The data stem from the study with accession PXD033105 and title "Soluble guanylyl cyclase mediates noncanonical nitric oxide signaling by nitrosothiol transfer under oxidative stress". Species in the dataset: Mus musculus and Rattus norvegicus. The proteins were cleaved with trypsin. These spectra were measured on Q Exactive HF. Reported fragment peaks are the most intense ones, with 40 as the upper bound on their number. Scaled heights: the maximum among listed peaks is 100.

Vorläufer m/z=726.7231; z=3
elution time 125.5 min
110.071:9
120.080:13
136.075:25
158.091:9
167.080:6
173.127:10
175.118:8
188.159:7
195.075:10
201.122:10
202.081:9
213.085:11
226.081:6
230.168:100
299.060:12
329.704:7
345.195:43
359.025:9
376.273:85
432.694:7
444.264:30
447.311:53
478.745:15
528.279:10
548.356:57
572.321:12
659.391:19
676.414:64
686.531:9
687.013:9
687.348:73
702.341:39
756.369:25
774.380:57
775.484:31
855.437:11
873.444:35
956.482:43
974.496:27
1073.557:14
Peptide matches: {"[TMT6plex]-DVQDSVTVSNEVQTAK[TMT6plex]": "99%"}
Modifications: a TMT 6/10/11-plex tag on the N-terminus and a TMT 6/10/11-plex tag on K16
Chemical formula: C86[13C]8H158N22[15N]2O34
Calculated mass: 2177.1581 Da
Precursor mass error: -4.9 ppm
Share of listed intensity explained: 79%
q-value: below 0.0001
Observed mass: 2177.147 Da
Order taken from the database: S9-E11
Matched peaks:
mz,ion
230.168,tag ion
376.273,y1
687.348,b4
676.414,y4
774.380,b5
548.356,y3
447.311,y2
956.482,b7-H2O
345.195,b1
873.444,b6
775.484,y5
444.264,b2
974.496,b7
756.369,b5-H2O
659.391,y4-NH3
1073.557,b8
572.321,b3
855.437,b6-H2O
201.122,int. VT
173.127,int. VT-CO
202.081,int. SN
329.704,y4-H2O++